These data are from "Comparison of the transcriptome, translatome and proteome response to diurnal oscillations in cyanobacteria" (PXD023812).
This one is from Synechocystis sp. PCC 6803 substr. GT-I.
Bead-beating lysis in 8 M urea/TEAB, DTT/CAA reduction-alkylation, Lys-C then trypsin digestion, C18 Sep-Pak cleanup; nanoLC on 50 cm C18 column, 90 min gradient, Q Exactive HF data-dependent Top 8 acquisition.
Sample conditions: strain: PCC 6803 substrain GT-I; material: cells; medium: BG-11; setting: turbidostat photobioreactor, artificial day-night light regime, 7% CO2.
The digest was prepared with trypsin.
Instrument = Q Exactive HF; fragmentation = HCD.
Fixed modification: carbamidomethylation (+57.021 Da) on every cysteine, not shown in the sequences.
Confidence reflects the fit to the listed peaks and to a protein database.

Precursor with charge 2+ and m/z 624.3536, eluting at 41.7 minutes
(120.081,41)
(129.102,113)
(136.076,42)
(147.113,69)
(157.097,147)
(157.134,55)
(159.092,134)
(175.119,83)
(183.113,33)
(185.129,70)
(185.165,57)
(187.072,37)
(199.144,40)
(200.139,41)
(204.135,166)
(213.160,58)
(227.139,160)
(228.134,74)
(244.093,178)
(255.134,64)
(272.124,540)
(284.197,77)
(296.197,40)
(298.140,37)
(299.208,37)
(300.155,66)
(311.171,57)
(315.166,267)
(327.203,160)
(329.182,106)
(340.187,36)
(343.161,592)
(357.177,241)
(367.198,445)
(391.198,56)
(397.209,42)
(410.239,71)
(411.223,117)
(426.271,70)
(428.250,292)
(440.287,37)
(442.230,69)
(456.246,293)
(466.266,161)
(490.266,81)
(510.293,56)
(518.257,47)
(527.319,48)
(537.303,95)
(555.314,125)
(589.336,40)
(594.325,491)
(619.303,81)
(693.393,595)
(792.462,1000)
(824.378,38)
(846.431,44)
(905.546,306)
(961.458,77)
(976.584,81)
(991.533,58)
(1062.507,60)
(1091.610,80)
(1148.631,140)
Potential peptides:
  VGDAIVVGAVYGK (0.99)
Mods: none | Chemical formula: C57H94N14O17 | Monoisotopic mass: 1246.6921 Da | Precursor mass error: +0.4 ppm | Explained intensity: 80% | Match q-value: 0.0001 | Taxon: Synechocystis sp. | Order not shown by the fragments: none
Identified fragments:
(120.081,41) [n/a]
(129.102,113) [a2]
(136.076,42) [imm. Y]
(147.113,69) [y1]
(157.097,147) [b2]
(157.134,55) [int AI-28]
(159.092,134) [n/a]
(175.119,83) [n/a]
(183.113,33) [n/a]
(185.129,70) [int AI]
(185.165,57) [int IV-28]
(187.072,37) [int DA]
(199.144,40) [int VV]
(200.139,41) [n/a]
(204.135,166) [y2]
(213.160,58) [int IV]
(227.139,160) [n/a]
(228.134,74) [int VGA]
(244.093,178) [int GDA]
(255.134,64) [n/a]
(272.124,540) [b3]
(284.197,77) [int AIV]
(296.197,40) [n/a]
(298.140,37) [n/a]
(299.208,37) [n/a]
(300.155,66) [int DAI]
(311.171,57) [n/a]
(315.166,267) [a4]
(327.203,160) [int VVGA]
(329.182,106) [n/a]
(340.187,36) [n/a]
(343.161,592) [b4]
(357.177,241) [int GDAI]
(367.198,445) [y3]
(391.198,56) [int GAVY]
(397.209,42) [n/a]
(410.239,71) [n/a]
(411.223,117) [n/a]
(426.271,70) [n/a]
(428.250,292) [a5]
(440.287,37) [n/a]
(442.230,69) [n/a]
(456.246,293) [b5]
(466.266,161) [y4]
(490.266,81) [n/a]
(510.293,56) [n/a]
(518.257,47) [n/a]
(527.319,48) [a6]
(537.303,95) [y5]
(555.314,125) [b6]
(589.336,40) [n/a]
(594.325,491) [y6]
(619.303,81) [n/a]
(693.393,595) [y7]
(792.462,1000) [y8]
(824.378,38) [n/a]
(846.431,44) [n/a]
(905.546,306) [y9]
(961.458,77) [n/a]
(976.584,81) [y10]
(991.533,58) [n/a]
(1062.507,60) [n/a]
(1091.610,80) [y11]
(1148.631,140) [y12]